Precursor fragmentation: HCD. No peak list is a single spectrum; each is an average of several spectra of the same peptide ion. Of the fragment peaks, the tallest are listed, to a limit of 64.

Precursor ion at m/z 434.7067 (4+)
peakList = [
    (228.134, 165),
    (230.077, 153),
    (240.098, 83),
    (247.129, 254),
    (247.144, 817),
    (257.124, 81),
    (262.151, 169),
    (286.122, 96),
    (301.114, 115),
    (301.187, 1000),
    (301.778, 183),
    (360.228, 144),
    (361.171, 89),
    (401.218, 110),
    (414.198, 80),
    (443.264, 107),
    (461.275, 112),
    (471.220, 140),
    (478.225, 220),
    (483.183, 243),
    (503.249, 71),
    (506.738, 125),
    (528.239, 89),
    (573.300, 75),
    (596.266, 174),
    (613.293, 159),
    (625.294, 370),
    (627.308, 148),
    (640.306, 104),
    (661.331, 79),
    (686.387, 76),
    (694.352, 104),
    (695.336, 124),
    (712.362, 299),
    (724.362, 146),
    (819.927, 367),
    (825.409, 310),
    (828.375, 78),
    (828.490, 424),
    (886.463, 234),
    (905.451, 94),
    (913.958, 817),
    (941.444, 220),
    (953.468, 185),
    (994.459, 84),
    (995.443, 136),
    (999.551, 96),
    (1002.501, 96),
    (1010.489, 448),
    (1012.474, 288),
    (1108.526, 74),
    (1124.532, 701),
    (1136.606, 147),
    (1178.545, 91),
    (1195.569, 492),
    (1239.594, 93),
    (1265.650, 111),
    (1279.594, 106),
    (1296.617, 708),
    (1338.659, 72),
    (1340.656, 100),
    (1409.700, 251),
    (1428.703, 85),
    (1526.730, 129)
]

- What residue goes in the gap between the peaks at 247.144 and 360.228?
  It works out to 113.084, which fits leucine or isoleucine (L/I) (residue mass 113.084).

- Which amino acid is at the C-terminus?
  Arginine, i.e. R.

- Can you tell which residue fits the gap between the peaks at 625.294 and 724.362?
  With a residue mass of 99.068, valine (V) matches the gap of 99.068.

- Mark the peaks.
  247.144: b2
262.151: y2
360.228: b3
443.264: b4-H3PO4
478.225: y4
625.294: y5
724.362: y6
825.409: y7
953.468: y8
1010.489: y9
1124.532: y10
1178.545: y11-NH3
1195.569: y11

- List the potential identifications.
  FVIT(+79.97)ANGQTVFSESR
Est. probability: 0.85
Alternative assignments: FVITANGQT(+79.97)VFSESR, 0.15
The doubt is over which residue is modified.